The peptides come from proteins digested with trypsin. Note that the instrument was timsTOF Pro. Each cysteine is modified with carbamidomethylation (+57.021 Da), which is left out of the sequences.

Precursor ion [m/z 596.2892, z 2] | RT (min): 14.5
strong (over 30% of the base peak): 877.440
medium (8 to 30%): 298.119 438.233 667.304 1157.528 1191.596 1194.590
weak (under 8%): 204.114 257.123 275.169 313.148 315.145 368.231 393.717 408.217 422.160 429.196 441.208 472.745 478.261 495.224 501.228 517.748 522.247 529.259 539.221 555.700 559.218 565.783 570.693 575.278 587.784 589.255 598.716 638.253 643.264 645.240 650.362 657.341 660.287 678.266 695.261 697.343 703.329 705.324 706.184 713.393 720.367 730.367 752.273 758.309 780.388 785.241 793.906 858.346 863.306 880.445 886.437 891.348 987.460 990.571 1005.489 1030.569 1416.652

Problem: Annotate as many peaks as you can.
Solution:
ion	m/z
y3	275.169
y4	438.233
y6	667.304
y7	780.388
y8	877.440
y9	1005.489
b2	315.145
b2-NH3	298.119
parent-NH3++	587.784

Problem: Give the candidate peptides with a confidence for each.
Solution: {"WQPINDYGAK": 0.99}

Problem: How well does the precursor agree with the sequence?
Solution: The error is -6.9 ppm relative to the theoretical m/z of 596.2933.

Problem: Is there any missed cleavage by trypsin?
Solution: No site was missed.